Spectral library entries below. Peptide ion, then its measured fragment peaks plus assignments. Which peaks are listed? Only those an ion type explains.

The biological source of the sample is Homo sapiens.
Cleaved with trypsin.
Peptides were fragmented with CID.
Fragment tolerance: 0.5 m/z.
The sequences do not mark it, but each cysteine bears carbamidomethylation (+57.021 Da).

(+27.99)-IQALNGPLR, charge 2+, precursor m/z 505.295
<175.13, 5.6> "y1", <270.13, 20.5> "b2", <341.22, 38.2> "b3", <385.33, 21.6> "y3", <442.37, 61.2> "y4",
<443.38, 8.2> "y4 iso1", <454.35, 100.0> "b4", <455.40, 15.3> "b4 iso1", <496.50, 92.6> "p-H2O^2", <539.37, 25.7> "y5-NH3",
<556.38, 72.0> "y5", <557.40, 32.5> "y5 iso1", <568.31, 18.9> "b5", <569.46, 5.5> "b5 iso1", <625.37, 25.9> "b6",
<626.39, 8.0> "b6 iso1", <652.49, 13.3> "y6-NH3", <669.49, 20.0> "y6", <670.47, 9.4> "y6 iso1", <723.47, 9.4> "y7-NH3",
<740.52, 25.7> "y7", <741.48, 11.1> "y7 iso1"
Confidence: 90%

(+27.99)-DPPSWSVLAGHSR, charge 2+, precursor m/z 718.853
<456.22, 3.3> "y4", <527.28, 3.3> "y5", <593.24, 2.4> "b5-H2O", <638.52, 5.7> "y12-H2O^2", <647.45, 100.0> "y12^2",
<826.45, 5.6> "y8", <827.62, 1.3> "y8 iso1"
Confidence: 85%